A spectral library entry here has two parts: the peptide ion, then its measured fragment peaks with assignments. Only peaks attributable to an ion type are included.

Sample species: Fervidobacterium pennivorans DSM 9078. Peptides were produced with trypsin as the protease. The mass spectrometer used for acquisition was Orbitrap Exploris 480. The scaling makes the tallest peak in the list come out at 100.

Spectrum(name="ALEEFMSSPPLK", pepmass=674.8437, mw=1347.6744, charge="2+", MZ=[120.08,129.10,130.09,147.11,157.13,185.13,357.25,454.30,541.33,628.37,759.41,906.48,1035.51,1164.56], ab=[100,29,11,19,50,27,6,46,11,17,15,17,15,15], ion=["immonium F","y1-H2O+","y1-NH3+","y1+","a2+","b2+","y3+","y4+","y5+","y6+","y7+","y8+","y9+","y10+"])
ID confidence: near certain

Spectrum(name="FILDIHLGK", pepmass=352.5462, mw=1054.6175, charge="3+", MZ=[120.08,129.10,130.09,147.11,186.12,187.11,199.18,201.12,204.13,223.15,227.18,227.64,229.12,233.16,251.15,261.16,284.18,317.22,341.70,364.23,366.18,398.24,436.27,454.28,479.26,567.36,664.37,682.39,795.47], ab=[100,6,3,5,1,2,8,7,6,3,2,4,5,30,11,3,5,9,3,4,15,6,1,12,9,9,2,22,6], ion=["immonium F","y1-H2O+","y1-NH3+","y1+","y2-H2O+","y2-NH3+","IL-CO internal","LD-CO internal","y2+","IH-CO internal","IL internal","y4++","LD internal","a2+","IH internal","b2+","y5++","y3+","y6++","IHL internal","DIH internal","y7++","y4-H2O+","y4+","LDIH internal","y5+","y6-H2O+","y6+","y7+"])
ID confidence: near certain

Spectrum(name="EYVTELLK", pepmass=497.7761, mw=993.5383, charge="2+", MZ=[129.10,130.09,136.08,147.11,173.13,183.11,199.18,201.12,213.09,215.14,227.17,231.10,242.19,243.13,260.20,265.12,275.10,293.11,312.16,330.17,344.18,373.28,374.17,443.25,475.21,502.32,603.37,684.42,702.44], ab=[29,23,65,40,6,6,4,14,4,4,4,26,5,7,34,59,10,10,9,13,39,26,5,10,8,22,100,4,53], ion=["y1-H2O+","y1-NH3+","immonium Y","y1+","VT-CO internal","VT-H2O internal","LL-CO internal","VT internal","TE-H2O internal","EL-CO internal","LL internal","TE internal","y2-H2O+","EL internal","y2+","a2+","b2-H2O+","b2+","VTE-H2O internal","VTE internal","TEL internal","y3+","b3-H2O+","VTEL internal","b4-H2O+","y4+","y5+","y6-H2O+","y6+"])
ID confidence: near certain